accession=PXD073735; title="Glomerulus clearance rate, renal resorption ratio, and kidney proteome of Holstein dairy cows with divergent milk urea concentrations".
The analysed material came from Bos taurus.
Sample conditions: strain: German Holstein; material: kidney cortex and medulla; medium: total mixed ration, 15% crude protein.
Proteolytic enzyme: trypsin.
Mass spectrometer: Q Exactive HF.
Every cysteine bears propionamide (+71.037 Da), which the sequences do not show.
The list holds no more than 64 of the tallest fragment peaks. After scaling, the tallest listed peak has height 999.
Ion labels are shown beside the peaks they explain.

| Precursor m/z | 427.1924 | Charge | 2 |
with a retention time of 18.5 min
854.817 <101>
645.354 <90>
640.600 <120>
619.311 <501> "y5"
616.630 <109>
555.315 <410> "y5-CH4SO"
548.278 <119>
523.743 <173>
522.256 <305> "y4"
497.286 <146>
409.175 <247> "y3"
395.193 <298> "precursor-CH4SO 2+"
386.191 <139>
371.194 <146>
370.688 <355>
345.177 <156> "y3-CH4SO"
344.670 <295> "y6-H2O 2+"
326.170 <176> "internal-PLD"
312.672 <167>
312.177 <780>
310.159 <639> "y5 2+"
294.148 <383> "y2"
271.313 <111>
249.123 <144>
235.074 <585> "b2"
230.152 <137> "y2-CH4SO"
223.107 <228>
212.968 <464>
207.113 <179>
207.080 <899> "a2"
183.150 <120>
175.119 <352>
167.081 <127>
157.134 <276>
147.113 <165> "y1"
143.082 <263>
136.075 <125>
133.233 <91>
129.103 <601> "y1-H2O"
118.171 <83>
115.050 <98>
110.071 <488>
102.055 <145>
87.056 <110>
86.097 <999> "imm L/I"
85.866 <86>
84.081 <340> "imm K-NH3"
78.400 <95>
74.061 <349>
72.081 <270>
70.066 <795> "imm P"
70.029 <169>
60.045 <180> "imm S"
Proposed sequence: M[Oxidation]SPLDM[Oxidation]K
Confidence: 98%
Modified residues: oxidation on M1 and oxidation on M6
Molecular formula: C34H60N8O13S2
Calculated monoisotopic mass: 852.3721 Da
Bonds covered: 5 of 6
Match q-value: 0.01
Stretches of unproven order: M1-S2